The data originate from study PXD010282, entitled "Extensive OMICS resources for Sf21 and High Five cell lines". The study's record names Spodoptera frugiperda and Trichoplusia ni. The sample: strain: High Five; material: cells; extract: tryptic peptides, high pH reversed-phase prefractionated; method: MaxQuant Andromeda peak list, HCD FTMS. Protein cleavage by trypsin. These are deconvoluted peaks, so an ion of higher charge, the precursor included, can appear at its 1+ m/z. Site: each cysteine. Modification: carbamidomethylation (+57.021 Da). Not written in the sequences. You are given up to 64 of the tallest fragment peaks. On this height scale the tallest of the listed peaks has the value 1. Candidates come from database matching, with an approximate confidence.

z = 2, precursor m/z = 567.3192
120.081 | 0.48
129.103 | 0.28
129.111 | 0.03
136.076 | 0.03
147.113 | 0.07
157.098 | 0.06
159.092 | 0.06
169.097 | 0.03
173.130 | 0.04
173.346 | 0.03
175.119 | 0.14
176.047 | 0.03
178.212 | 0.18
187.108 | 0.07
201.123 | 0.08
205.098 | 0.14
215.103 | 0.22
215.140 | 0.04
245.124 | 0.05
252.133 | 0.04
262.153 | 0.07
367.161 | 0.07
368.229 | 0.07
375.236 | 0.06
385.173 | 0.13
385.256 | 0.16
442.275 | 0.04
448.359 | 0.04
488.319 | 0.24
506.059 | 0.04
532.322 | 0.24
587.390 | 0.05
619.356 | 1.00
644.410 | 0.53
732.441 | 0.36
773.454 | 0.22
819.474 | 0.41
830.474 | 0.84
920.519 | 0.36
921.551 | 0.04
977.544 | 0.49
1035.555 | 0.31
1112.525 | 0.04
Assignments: y1 +R (175.119), y2 +S (262.153), y3 +I (375.236), y4 +L (488.319), y5 +V (587.390), y6 +G (644.410), y7 +E (773.454), y8 +G (830.474), y9 +F (977.544), b2 +GV (157.098), y2-NH3 (245.124), a2 (129.103), int(IS-CO) (173.130), int(IS) (201.123), int(FG) (205.098), immonium F (120.081)
Top candidate: GVFGEGVLISR, 0.99
Modifications: none; Molecular formula: C51H84N14O15; Monoisotopic mass: 1132.6241 Da; Error: -0.2 ppm; Share of listed intensity explained: 48%; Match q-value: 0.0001